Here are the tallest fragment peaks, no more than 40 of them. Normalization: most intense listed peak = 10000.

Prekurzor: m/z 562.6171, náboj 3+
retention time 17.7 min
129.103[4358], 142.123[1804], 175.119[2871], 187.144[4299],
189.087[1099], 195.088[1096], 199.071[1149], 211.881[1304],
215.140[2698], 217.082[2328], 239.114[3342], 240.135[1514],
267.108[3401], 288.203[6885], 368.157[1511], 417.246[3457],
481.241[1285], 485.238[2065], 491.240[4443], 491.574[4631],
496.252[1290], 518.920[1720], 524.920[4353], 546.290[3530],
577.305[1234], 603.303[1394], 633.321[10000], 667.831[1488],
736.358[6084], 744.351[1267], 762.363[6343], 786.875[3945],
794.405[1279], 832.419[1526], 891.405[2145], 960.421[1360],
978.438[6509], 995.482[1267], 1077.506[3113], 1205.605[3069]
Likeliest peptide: ITHEKVSEESEELR
Chance of being right: 99%
PTMs: none
Molecular formula: C70H116N20O28
Theoretical neutral mass: 1684.8268 Da
Explained intensity: 84%
Bond coverage: 13 of 13
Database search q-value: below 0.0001
From protein: Titin (Ttn, A2ASS6)
Protein positions: 1991-2004
Protein's organism: Mus musculus
Observed mass: 1684.829 Da
Fragment ions: 175.12: y1, 187.14: a2, 189.09: internal SE-CO, 199.07: internal SE-H2O, 215.14: b2, 217.08: internal SE, 239.11: internal TH, 267.11: internal HE, 288.20: y2, 368.16: internal THE, 417.25: y3, 481.24: b4, 491.24: y12+++, 491.57: y12+++ iso1, 496.25: internal THEK, 524.92: y13+++, 546.29: y4, 603.30: y10++, 633.32: y5, 667.83: y11++, 736.36: y12++, 744.35: y6-H2O, 762.36: y6, 786.88: y13++, 891.41: y7, 960.42: y8-H2O, 978.44: y8, 1077.51: y9, 1205.61: y10

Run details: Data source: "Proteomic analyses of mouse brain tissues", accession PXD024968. The biological material was derived from Mus musculus. Tissue proteins run briefly into an SDS-PAGE gel, single band excised, trypsin digested; label-free shotgun LC-MS/MS on a Q Exactive HF; Mascot search against mouse SwissProt. Protein digestion was performed with trypsin. Mass spectrometer Q Exactive HF, fragmentation HCD.